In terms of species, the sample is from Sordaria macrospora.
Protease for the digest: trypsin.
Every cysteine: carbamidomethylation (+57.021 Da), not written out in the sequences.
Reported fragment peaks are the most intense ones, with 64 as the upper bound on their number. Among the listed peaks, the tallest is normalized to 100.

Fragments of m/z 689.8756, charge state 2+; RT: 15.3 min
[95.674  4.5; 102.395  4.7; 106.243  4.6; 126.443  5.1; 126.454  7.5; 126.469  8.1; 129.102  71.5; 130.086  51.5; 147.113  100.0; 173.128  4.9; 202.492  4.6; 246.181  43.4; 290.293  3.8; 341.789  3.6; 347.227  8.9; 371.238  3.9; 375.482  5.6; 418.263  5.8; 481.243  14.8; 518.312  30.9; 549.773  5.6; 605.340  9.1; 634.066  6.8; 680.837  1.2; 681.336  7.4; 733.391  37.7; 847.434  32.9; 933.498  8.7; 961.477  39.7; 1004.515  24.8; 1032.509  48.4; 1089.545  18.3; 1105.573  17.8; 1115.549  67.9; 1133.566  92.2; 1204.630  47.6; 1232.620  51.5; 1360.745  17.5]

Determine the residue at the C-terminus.
Lysine, written K.

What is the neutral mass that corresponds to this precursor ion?
1377.737 Da, which is the difference m/z − 1.00728 multiplied by 2.

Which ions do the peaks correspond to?
y1-H2O (129.102), y1-NH3 (130.086), y1 (147.113), y2 (246.181), y3 (347.227), b3 (371.238), y4 (418.263), b8++ (481.243), b4 (518.312), b5 (605.340), b6 (733.391), b7 (847.434), b8 (961.477), a9 (1004.515), b9 (1032.509), a10 (1105.573), b10-H2O (1115.549), b10 (1133.566), y11-H2O (1204.630), b11 (1232.620)

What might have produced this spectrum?
1. RLTFSQNNATVK | 99%

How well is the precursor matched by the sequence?
The calculated value is m/z 689.8755, and the resulting error is +0.1 ppm.

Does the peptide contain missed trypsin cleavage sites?
1 missed: after R1.

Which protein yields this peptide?
Ketoreductase domain-containing protein (SMACR_03060, A0A8S8ZTY6), residues 213 to 224.